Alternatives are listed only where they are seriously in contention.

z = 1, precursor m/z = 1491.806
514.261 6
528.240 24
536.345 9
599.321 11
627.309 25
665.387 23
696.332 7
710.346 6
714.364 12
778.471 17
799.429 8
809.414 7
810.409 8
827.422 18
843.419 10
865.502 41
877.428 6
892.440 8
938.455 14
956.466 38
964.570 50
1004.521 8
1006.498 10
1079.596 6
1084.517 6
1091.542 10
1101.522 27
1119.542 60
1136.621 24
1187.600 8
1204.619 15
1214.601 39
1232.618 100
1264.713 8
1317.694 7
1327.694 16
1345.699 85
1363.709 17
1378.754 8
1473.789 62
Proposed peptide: (ac)-ANKGDVSIEYIIK
Estimated probability: 99%
Other contenders: -
Modified residues: acetylation on the N-terminus; Chemical formula: C67H110N16O22; Share of listed intensity explained: 78%; Bond coverage: 11 of 12; Order taken from the database: Y10-I11
Ions assigned: 528.240 -> b5; 536.345 -> y4; 627.309 -> b6; 665.387 -> y5; 696.332 -> b7-H2O; 778.471 -> y6; 799.429 -> a8; 809.414 -> b8-H2O; 827.422 -> b8; 865.502 -> y7; 938.455 -> b9-H2O; 956.466 -> b9; 964.570 -> y8; 1079.596 -> y9; 1101.522 -> b10-H2O; 1136.621 -> y10; 1204.619 -> a11; 1214.601 -> b11-H2O; 1232.618 -> b11; 1264.713 -> y11; 1327.694 -> b12-H2O; 1345.699 -> b12; 1378.754 -> y12; 1473.789 -> parent-H2O

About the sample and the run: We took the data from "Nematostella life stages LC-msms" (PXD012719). Organism: Nematostella vectensis. The protease used was trypsin. Data acquired on Q Exactive. Peaks come from MaxQuant's processed lists, in which most multiply charged fragments are given as 1+.